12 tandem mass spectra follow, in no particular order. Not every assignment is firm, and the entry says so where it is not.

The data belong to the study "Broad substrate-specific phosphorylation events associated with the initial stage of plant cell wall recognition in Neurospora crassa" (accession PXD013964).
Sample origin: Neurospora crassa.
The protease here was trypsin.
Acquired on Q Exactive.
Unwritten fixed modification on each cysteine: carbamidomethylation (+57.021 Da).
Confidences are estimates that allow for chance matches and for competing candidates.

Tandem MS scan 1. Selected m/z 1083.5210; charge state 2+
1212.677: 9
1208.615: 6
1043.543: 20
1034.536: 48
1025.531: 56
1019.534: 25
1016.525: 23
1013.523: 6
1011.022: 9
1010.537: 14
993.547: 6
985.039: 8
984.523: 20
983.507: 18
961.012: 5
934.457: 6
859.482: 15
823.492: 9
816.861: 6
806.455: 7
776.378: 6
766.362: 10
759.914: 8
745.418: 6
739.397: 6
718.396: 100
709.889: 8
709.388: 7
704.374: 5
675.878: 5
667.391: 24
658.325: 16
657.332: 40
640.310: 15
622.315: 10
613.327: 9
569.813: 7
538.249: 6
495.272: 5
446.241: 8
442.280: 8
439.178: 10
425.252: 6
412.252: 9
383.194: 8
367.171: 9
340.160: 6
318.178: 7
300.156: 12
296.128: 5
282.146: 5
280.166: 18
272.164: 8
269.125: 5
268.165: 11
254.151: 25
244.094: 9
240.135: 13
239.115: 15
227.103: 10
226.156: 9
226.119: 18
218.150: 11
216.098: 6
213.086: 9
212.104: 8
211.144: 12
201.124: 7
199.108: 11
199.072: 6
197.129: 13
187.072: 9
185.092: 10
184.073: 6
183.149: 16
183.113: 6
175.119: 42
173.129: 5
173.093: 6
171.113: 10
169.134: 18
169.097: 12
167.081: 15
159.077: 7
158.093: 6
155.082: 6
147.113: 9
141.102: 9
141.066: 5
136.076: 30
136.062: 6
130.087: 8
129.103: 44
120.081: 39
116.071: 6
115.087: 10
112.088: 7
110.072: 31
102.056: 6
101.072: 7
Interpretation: EGLYST[Phospho]PLSWERPQPGLR [95%]
Chemical formula: C94H145N26O31P
Organism: Neurospora crassa
Annotated peaks: 101.072 Imm-Q, 102.056 a1, 112.088 Imm-R-NH3, 136.076 Imm-Y, 158.093 y1-NH3, 159.077 a2, 175.119 y1, 187.072 b2, 268.165 int. PGL, 272.164 a3, 282.146 b3-H2O, 300.156 b3, 425.252 y4-NH3, 442.280 y4, 569.813 y9 2+, 613.327 y10 2+, 667.391 y6, 709.388 y12-H2O 2+, 709.889 y12-NH3 2+, 718.396 y12 2+, 759.914 y13-H3PO4 2+, 823.492 y7, 1034.536 precursor-H3PO4 2+, 1208.615 y10-NH3

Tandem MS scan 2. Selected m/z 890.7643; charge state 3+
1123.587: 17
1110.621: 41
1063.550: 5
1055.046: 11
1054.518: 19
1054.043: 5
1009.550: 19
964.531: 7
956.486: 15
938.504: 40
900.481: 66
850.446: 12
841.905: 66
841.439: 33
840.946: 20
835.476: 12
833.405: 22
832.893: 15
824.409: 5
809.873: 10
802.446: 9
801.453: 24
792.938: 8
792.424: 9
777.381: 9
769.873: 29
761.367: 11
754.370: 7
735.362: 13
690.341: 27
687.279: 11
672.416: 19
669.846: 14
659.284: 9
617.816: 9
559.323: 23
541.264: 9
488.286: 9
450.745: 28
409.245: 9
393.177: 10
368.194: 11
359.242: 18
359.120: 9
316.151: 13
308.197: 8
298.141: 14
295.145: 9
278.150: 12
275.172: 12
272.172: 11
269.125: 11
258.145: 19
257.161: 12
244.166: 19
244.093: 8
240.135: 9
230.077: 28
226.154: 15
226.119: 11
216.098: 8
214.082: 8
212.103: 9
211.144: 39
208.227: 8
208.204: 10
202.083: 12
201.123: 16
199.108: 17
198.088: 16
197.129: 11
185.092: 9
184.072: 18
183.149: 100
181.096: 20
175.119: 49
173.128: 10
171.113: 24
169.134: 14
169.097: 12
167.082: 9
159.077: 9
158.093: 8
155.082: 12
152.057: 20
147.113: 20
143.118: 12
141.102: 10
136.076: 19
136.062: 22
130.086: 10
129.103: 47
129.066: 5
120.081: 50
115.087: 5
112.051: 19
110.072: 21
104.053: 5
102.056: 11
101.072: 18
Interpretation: GLQS[Phospho]PPESPVPT[Phospho]PLPLPLSQDNVK [40%]; alternatively GLQSPPES[Phospho]PVPT[Phospho]PLPLPLSQDNVK [25%]; alternatively GLQS[Phospho]PPES[Phospho]PVPTPLPLPLSQDNVK [25%]
Same sequence; the site is what is uncertain.
Organism: Neurospora crassa
Annotated peaks for the first candidate: 101.072 Imm-Q, 102.056 Imm-E, 129.103 y1-H2O, 130.086 y1-NH3, 143.118 a2, 147.113 y1, 171.113 b2, 368.194 b4-H3PO4, 450.745 y8 2+, 690.341 y6, 840.946 y15-NH3 2+, 900.481 y8, 1110.621 y10

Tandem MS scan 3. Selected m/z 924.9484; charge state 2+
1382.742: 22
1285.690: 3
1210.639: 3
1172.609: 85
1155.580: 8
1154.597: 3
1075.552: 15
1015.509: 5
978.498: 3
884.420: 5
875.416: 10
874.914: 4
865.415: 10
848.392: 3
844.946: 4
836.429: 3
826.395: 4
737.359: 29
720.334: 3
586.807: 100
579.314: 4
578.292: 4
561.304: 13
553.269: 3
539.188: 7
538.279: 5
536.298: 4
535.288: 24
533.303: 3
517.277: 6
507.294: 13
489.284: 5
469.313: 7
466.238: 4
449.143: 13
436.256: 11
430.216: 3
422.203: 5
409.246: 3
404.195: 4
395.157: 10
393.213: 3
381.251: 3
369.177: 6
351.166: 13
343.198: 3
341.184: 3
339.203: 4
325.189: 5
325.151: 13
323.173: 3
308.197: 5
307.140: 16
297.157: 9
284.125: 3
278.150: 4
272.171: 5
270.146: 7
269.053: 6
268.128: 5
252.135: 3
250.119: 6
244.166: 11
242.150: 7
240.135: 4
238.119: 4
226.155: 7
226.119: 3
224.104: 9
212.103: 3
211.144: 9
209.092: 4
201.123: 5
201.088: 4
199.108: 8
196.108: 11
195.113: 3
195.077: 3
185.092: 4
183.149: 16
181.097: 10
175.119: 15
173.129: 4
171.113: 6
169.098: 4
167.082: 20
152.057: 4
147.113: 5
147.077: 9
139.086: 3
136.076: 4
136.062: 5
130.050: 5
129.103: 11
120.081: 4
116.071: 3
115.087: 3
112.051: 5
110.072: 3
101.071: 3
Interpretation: TS[Phospho]PTPLPPIQPSSYQR [85%]; alternatively T[Phospho]SPTPLPPIQPSSYQR [10%]
Same sequence; the site is what is uncertain.
Chemical formula: C79H126N21O28P
Organism: Neurospora crassa
Annotated peaks for the first candidate: 101.071 Imm-Q, 136.076 Imm-Y, 167.082 int. PS-H2O, 171.113 int. PT-CO, 175.119 y1, 181.097 int. PT-H2O, 183.149 int. PL-CO, 185.092 int. PS, 195.113 int. PP, 199.108 int. PT, 211.144 int. PL, 226.119 int. QP, 242.150 int. IQ, 268.128 b3-H3PO4, 269.053 b2, 308.197 int. PLP, 339.203 int. PIQ, 369.177 b4-H3PO4, 409.246 int. PTPL, 436.256 int. PPIQ, 449.143 b4-H2O, 466.238 y3, 538.279 y9 2+, 553.269 y4, 578.292 y10-NH3 2+, 579.314 b6-H3PO4, 586.807 y10 2+, 720.334 y6-NH3, 737.359 y6, 848.392 y7-NH3, 865.415 y7, 978.498 y8, 1075.552 y9, 1154.597 y10-H2O, 1155.580 y10-NH3, 1172.609 y10, 1285.690 y11, 1382.742 y12

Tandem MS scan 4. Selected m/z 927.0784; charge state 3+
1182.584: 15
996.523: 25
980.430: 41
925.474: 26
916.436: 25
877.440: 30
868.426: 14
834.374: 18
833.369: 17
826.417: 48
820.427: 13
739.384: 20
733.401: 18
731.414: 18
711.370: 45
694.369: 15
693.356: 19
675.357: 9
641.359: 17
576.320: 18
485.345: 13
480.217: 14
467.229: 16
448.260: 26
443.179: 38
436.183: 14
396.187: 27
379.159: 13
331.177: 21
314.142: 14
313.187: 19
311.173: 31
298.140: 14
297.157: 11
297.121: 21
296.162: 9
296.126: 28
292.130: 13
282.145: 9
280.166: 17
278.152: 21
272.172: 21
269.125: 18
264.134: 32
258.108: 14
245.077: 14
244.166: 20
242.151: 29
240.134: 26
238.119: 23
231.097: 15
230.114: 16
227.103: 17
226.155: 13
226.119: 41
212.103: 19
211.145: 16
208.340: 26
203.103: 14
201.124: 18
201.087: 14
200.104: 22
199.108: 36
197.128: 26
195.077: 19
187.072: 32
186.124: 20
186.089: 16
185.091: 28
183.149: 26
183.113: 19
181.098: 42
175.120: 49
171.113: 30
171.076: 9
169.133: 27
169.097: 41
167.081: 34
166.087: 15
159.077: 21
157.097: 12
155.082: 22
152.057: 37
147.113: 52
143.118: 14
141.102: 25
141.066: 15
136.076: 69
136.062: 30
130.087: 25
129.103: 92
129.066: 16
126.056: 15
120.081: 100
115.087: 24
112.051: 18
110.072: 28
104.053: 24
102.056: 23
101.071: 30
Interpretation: LSPTTT[Phospho]QPTEDMTNGEAVSYQGLMK [30%]; alternatively LS[Phospho]PTTTQPTEDMTNGEAVSYQGLMK [20%]; alternatively LSPTTTQPTEDMT[Phospho]NGEAVSYQGLMK [15%]; alternatively LSPTT[Phospho]TQPTEDMTNGEAVSYQGLMK [10%]; alternatively anything else [25%]
Same sequence; the site is what is uncertain.
Annotated peaks for the first candidate: 101.071 Imm-Q, 102.056 Imm-E, 104.053 Imm-M, 129.103 y1-H2O, 130.087 y1-NH3, 136.076 Imm-Y, 147.113 y1, 183.113 b2-H2O, 201.124 b2, 278.152 y2, 280.166 b3-H2O, 448.260 y4, 576.320 y5, 711.370 b7-H3PO4, 739.384 y6, 826.417 y7, 925.474 y8, 996.523 y9, 1182.584 y11

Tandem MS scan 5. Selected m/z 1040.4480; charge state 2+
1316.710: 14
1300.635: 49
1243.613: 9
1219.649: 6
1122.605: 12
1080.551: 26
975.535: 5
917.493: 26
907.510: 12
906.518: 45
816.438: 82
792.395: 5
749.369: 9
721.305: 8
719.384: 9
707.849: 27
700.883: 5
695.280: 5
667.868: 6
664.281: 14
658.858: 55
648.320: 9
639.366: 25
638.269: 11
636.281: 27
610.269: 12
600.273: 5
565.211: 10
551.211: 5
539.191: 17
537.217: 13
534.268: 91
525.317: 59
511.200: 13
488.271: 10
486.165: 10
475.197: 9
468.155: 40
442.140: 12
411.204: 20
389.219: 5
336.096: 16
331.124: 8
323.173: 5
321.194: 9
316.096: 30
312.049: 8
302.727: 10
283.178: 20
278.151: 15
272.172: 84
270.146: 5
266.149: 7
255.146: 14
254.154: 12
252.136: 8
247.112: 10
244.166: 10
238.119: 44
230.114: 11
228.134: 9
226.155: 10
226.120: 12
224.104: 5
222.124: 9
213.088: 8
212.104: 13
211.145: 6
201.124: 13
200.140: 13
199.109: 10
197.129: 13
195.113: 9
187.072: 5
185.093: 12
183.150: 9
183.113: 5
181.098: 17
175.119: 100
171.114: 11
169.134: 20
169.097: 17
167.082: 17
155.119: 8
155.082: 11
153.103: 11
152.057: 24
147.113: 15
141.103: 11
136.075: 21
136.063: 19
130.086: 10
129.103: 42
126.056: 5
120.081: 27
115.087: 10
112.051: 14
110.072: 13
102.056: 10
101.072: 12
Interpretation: [Gln->pyro-Glu]-QGM[Oxidation]T[Phospho]SPVGYYTPGKPFDR [90%]; alternatively [Gln->pyro-Glu]-QGM[Oxidation]TS[Phospho]PVGYYTPGKPFDR [5%]
Same sequence; the site is what is uncertain.
Chemical formula: C90H131N22O31PS
Organism: Neurospora crassa
Annotated peaks for the first candidate: 101.072 Imm-Q, 120.081 Imm-F, 136.075 Imm-Y, 175.119 y1, 283.178 int. PGK, 316.096 b3, 486.165 b5-H3PO4, 534.268 y4, 719.384 y6, 792.395 y14 2+, 816.438 y7, 917.493 y8, 1080.551 y9, 1243.613 y10, 1300.635 y11

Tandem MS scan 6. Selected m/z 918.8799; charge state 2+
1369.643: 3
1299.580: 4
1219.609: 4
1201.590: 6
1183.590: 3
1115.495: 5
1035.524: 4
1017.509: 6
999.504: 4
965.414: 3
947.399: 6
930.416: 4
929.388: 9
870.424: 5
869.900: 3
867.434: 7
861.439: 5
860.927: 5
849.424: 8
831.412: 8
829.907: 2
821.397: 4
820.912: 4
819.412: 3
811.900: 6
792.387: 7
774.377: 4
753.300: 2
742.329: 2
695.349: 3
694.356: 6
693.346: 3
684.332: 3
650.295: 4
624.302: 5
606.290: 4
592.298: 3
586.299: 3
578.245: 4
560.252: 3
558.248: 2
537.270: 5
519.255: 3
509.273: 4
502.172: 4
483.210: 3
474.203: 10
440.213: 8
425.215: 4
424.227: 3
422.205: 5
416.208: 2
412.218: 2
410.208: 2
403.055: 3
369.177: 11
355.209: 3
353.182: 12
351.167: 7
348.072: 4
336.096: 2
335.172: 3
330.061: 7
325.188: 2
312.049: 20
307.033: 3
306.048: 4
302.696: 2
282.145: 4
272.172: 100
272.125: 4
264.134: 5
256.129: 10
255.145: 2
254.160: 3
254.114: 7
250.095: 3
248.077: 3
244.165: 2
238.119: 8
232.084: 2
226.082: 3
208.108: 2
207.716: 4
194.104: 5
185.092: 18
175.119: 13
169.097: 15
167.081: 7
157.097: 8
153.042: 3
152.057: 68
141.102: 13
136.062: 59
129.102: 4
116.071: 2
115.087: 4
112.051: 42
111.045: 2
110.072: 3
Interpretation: APSPSPS[Phospho]PAPPSGSST[Phospho]PR [50%]; alternatively APSPSPSPAPPS[Phospho]GSST[Phospho]PR [25%]; alternatively APSPS[Phospho]PSPAPPSGSST[Phospho]PR [10%]; alternatively anything else [15%]
Same sequence; the site is what is uncertain.
Annotated peaks for the first candidate: 141.102 a2, 169.097 b2, 175.119 y1, 238.119 b3-H2O, 254.114 int. SPS-H2O, 254.160 y2-H2O, 255.145 y2-NH3, 256.129 b3, 264.134 int. PSP-H2O, 272.125 int. SPS, 272.172 y2, 282.145 int. PSP, 325.188 a4, 335.172 b4-H2O, 336.096 int. S[Phospho]PA, 353.182 b4, 355.209 y3-H3PO4, 369.177 int. PSPS, 412.218 a5, 422.205 b5-H2O, 440.213 b5, 474.203 y9-H2O 2+, 483.210 y9 2+, 509.273 a6, 519.255 b6-H2O, 537.270 b6, 558.248 y11-H2O 2+, 586.299 y6-H3PO4, 606.290 b7-H3PO4, 650.295 y13-H3PO4 2+, 742.329 y15-H3PO4 2+, 753.300 y7-H2O, 774.377 b9-H3PO4, 867.434 y9-H3PO4, 869.900 precursor-H3PO4 2+, 947.399 y9-H2O, 965.414 y9, 1035.524 y11-H3PO4, 1115.495 y11-H2O, 1299.580 y13-H3PO4

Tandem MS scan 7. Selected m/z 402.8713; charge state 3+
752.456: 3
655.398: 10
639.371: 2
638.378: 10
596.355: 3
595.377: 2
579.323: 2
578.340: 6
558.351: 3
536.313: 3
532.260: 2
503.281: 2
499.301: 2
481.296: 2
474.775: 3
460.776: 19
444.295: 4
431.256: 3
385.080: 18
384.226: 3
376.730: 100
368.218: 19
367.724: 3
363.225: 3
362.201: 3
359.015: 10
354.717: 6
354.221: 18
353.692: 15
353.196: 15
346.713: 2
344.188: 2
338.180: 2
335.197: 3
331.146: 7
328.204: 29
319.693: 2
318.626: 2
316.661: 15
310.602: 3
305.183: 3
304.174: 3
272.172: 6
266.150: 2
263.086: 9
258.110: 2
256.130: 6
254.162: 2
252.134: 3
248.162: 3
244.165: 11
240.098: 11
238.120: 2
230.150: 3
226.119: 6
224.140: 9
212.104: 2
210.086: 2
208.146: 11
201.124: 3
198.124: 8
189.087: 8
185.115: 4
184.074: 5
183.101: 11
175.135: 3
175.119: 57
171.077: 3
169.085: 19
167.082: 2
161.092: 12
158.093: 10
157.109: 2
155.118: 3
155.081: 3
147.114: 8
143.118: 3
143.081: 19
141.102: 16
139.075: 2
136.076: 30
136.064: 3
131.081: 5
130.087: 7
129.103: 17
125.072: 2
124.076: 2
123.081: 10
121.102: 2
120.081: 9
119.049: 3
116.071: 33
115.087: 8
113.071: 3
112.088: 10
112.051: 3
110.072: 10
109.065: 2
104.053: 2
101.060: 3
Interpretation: STS[Phospho]VPPNLRR [99%]
Chemical formula: C47H84N17O18P
Organism: Neurospora crassa
Annotated peaks: 112.088 Imm-R-NH3, 157.109 y1-H2O, 158.093 y1-NH3, 161.092 a2, 171.077 b2-H2O, 175.119 y1, 189.087 b2, 258.110 b3-H3PO4, 319.693 y5-NH3 2+, 328.204 y5 2+, 368.218 y6-NH3 2+, 376.730 y6 2+, 460.776 y8-H3PO4 2+, 558.351 y4, 578.340 int. PPNLR, 638.378 y5-NH3, 655.398 y5, 752.456 y6

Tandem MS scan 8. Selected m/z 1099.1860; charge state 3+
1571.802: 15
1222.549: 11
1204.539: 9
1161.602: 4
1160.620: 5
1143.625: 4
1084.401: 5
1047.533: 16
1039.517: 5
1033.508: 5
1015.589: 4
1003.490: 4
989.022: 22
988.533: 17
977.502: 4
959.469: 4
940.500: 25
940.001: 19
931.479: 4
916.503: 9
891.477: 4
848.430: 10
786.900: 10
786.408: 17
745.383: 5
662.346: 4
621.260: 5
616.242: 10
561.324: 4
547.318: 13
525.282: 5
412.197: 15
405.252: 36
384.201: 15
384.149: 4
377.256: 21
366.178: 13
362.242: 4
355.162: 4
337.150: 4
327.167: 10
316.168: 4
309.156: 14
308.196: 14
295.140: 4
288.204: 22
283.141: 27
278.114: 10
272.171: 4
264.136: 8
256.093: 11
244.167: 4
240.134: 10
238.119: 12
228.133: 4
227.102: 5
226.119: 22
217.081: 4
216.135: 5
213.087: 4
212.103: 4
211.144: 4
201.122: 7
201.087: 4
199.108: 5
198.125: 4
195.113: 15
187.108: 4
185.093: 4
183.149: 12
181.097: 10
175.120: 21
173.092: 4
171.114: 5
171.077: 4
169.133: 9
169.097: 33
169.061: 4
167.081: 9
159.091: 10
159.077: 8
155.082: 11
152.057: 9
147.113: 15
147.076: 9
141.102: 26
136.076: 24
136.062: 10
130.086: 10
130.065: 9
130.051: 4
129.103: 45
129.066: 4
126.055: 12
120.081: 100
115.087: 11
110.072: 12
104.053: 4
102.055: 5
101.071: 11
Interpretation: AGPAS[Phospho]PGNDGPTFAPPPLPAGWIAQWDNASKK [85%]; alternatively AGPASPGNDGPT[Phospho]FAPPPLPAGWIAQWDNASKK [5%]
Same sequence; the site is what is uncertain.
Chemical formula: C147H216N39O46P
Organism: Neurospora crassa
Annotated peaks for the first candidate: 101.071 a2, 120.081 Imm-F, 129.066 b2, 129.103 y1-H2O, 130.086 y1-NH3, 147.113 y1, 159.091 Imm-W, 198.125 a3, 226.119 b3, 308.196 int. PPL, 316.168 int. FAP, 362.242 y3, 366.178 b5-H3PO4, 405.252 int. PPPL, 412.197 int. PAGW, 525.282 int. PAGWI, 547.318 y5, 662.346 y6, 786.408 y14 2+, 848.430 y7, 891.477 y16 2+, 931.479 y17-NH3 2+, 940.001 y17 2+, 940.500 y17 2+ M+1, 959.469 y8-NH3, 988.533 y18 2+, 1047.533 y9, 1084.401 b12-H2O, 1160.620 y10, 1222.549 b14-H3PO4, 1571.802 y14

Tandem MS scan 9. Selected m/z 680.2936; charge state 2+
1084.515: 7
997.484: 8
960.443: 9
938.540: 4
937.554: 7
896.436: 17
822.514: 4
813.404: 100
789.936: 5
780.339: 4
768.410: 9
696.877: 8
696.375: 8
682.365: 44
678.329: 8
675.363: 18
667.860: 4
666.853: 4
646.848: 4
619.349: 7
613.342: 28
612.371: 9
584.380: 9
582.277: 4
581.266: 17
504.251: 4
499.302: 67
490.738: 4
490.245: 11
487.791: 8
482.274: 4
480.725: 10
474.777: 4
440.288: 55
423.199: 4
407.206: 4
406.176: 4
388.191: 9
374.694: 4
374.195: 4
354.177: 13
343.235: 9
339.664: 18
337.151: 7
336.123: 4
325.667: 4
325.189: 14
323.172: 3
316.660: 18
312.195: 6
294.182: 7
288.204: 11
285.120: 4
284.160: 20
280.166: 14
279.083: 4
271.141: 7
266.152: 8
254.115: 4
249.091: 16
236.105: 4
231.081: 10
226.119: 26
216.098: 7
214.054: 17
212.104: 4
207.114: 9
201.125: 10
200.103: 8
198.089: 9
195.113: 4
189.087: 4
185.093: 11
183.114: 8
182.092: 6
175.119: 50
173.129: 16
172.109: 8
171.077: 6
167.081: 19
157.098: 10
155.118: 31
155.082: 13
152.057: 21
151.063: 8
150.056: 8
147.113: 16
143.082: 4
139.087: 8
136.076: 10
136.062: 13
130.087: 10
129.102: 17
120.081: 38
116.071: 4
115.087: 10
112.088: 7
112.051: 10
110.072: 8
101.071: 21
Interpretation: LSTM[Oxidation]MS[Phospho]NPNLR [99%]
Chemical formula: C51H91N16O21PS2
Organism: Neurospora crassa
Annotated peaks: 112.088 Imm-R-NH3, 173.129 a2, 175.119 y1, 183.114 b2-H2O, 201.125 b2, 284.160 b3-H2O, 288.204 y2, 325.189 int. PNL, 336.123 int. STM[Oxidation], 407.206 y7-H3PO4 2+, 480.725 y8-H3PO4 2+, 482.274 y4-NH3, 499.302 y4, 613.342 y5, 682.365 y6-H3PO4, 780.339 y6, 813.404 y7-H3PO4, 960.443 y8-H3PO4

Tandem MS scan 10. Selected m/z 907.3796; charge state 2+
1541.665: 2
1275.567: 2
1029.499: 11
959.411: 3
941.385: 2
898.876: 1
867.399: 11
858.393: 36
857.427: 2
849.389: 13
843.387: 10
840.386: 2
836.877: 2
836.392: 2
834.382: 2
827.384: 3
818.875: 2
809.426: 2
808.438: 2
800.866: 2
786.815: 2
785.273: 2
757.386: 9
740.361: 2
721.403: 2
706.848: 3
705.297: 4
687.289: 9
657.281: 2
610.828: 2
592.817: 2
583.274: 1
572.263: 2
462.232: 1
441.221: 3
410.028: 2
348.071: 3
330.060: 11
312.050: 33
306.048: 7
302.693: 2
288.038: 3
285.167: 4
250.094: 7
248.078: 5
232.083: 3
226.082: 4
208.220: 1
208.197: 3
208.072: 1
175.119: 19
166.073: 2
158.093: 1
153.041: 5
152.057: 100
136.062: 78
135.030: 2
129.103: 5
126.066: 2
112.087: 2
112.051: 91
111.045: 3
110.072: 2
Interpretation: AGRSS[Phospho]MDGQSPPTTADR [50%]; alternatively AGRS[Phospho]SMDGQSPPTTADR [40%]
Same sequence; the site is what is uncertain.
Organism: Neurospora crassa
Annotated peaks for the first candidate: 112.087 Imm-R-NH3, 158.093 y1-NH3, 175.119 y1, 285.167 b3, 441.221 b5-H3PO4, 462.232 y4, 572.263 b6-H3PO4, 687.289 b7-H3PO4, 740.361 y7-NH3, 757.386 y7, 785.273 b7, 827.384 y8-NH3, 858.393 precursor-H3PO4 2+, 898.876 precursor-NH3 2+, 959.411 b10-H3PO4, 1029.499 y10, 1275.567 y12, 1541.665 b16-H3PO4

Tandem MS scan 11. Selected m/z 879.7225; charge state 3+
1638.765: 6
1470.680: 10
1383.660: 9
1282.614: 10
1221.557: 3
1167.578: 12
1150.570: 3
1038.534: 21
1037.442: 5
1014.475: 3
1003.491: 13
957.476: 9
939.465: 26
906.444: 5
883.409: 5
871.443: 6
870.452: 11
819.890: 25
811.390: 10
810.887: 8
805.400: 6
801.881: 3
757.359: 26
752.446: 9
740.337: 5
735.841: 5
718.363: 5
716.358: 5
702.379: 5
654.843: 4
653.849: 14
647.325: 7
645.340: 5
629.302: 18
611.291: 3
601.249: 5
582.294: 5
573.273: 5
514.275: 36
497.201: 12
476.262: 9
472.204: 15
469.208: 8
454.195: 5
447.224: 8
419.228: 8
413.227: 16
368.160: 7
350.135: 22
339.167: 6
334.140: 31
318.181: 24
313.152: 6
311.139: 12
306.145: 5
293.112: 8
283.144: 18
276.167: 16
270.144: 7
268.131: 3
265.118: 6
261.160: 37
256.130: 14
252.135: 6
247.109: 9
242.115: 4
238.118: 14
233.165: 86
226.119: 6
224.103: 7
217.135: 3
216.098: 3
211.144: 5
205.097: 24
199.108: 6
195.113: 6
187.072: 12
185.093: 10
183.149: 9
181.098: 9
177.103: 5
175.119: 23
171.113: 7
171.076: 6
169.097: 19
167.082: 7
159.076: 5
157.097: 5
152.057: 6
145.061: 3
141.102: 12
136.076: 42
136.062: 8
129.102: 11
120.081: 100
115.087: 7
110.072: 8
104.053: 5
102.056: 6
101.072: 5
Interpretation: IFGEYFGSPASTDEVS[Phospho]LQDTHTR [99%]
Chemical formula: C112H166N29O43P
Organism: Neurospora crassa
Annotated peaks: 101.072 Imm-Q, 102.056 Imm-E, 110.072 Imm-H, 120.081 Imm-F, 136.076 Imm-Y, 141.102 int. PA-CO, 145.061 int. GS, 157.097 int. SP-CO, 159.076 int. AS, 167.082 int. SP-H2O, 169.097 int. PA, 175.119 y1, 177.103 int. FG-CO, 185.093 int. SP, 187.072 int. GE, 205.097 int. FG, 224.103 int. GSP-H2O, 233.165 a2, 238.118 int. SPA-H2O, 242.115 int. GSP, 256.130 int. SPA, 261.160 b2, 265.118 int. EY-CO, 276.167 y2, 283.144 int. YF-CO, 293.112 int. EY, 306.145 y5-H2O 2+, 311.139 int. YF, 313.152 int. GSPA, 318.181 b3, 334.140 int. FGE, 350.135 int. GEY, 368.160 int. YFG, 413.227 y3, 419.228 a4, 447.224 b4, 472.204 int. PASTD, 497.201 int. FGEY, 514.275 y4, 601.249 int. PASTDE, 611.291 y5-H2O, 629.302 y5, 735.841 y13-H3PO4 2+, 740.337 y6-NH3, 757.359 b6, 819.890 y15-H3PO4 2+, 870.452 y7, 883.409 b8-H2O, 939.465 y8-H3PO4, 1037.442 y8, 1038.534 y9-H3PO4, 1167.578 y10-H3PO4, 1282.614 y11-H3PO4, 1383.660 y12-H3PO4, 1470.680 y13-H3PO4, 1638.765 y15-H3PO4

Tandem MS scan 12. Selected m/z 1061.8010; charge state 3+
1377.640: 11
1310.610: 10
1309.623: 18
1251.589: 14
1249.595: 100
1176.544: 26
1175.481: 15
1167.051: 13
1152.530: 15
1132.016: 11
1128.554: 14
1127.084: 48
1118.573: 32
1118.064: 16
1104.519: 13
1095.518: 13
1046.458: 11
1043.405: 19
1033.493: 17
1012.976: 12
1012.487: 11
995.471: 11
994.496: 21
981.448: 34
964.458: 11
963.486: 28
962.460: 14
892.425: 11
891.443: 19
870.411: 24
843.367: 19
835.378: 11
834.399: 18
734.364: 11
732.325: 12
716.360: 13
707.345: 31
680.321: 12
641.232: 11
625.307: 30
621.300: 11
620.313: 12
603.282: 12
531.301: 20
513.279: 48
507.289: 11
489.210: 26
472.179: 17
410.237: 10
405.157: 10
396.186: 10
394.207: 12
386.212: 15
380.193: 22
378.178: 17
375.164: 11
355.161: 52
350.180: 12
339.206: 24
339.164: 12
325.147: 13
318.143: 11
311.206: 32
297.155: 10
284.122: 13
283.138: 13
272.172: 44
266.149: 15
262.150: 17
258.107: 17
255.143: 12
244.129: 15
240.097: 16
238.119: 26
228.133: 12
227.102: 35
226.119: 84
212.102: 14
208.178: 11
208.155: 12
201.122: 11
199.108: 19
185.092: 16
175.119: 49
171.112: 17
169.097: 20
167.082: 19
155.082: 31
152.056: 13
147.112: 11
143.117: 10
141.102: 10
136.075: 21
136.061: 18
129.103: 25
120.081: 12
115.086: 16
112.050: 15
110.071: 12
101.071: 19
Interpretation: QQSPGPQFAAPGY[Phospho]GNPEQPGPQYSAYNPR [60%]; alternatively QQS[Phospho]PGPQFAAPGYGNPEQPGPQYSAYNPR [30%]
Same sequence; the site is what is uncertain.
Organism: Neurospora crassa
Annotated peaks for the first candidate: 101.071 a1, 120.081 Imm-F, 136.075 Imm-Y, 175.119 y1, 226.119 int. APG, 240.097 b2-NH3, 255.143 y2-NH3, 272.172 y2, 283.138 int. GPQ, 297.155 int. AAPG, 339.164 int. SPGP, 355.161 int. PEQ, 375.164 int. YNP, 380.193 int. PGPQ, 386.212 y3, 603.282 y5-NH3, 620.313 y5, 625.307 y11 2+, 680.321 y12-H2O 2+, 707.345 y6, 870.411 b8, 981.448 y8-NH3, 995.471 b10-NH3, 1012.487 b10, 1095.518 y9, 1152.530 y10, 1249.595 y11, 1377.640 y12